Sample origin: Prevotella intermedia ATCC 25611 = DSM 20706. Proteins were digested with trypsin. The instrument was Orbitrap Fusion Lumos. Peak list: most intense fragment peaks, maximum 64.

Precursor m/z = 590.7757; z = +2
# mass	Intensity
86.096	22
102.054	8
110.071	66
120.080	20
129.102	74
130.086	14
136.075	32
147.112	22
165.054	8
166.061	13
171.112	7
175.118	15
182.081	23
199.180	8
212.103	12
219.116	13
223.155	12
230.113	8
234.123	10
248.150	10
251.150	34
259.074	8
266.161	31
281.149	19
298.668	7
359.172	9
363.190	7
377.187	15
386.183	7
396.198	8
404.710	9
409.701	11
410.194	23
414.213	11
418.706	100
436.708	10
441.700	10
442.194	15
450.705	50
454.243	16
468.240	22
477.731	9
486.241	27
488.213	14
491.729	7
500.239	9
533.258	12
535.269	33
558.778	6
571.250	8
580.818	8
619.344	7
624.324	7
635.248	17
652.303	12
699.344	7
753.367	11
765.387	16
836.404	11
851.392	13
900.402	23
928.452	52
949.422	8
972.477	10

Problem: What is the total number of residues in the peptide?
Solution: The peptide has 9 residues.

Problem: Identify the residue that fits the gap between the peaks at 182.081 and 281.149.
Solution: The match is valine (V): gap 99.068, residue mass 99.068.

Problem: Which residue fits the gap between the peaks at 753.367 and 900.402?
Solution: Gap 147.035: methionine (M) with oxidation, residue mass 147.035.

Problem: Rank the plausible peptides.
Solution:
1. HKPNFEM[Oxidation]VY (confident)

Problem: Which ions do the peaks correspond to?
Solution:
182.081	y1
281.149	y2
266.161	b2
624.324	b5
753.367	b6
377.187	b6²⁺
900.402	b7
450.705	b7²⁺
500.239	b8²⁺
851.392	y7-CH4SO
248.150	b2-H2O
836.404	b7-CH4SO
441.700	b7-H2O²⁺
442.194	b7-NH3²⁺
491.729	b8-NH3²⁺
558.778	p-CH4SO²⁺
359.172	internal PNF
488.213	internal PNFE
635.248	internal PNFEM[Oxidation]
102.054	E immonium
110.071	H immonium
120.080	F immonium
136.075	Y immonium

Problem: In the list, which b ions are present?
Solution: b2, b5, b6, b7 and b8.

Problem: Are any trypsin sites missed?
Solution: None were missed.

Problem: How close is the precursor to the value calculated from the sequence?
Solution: Against the calculated m/z of 590.7764, the error is -1.2 ppm.

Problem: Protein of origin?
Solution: L-threonine 3-dehydrogenase (PI172_0022, A0AAD1BG63), residues 271 to 279; the same sequence is also encoded elsewhere (other genes: 6).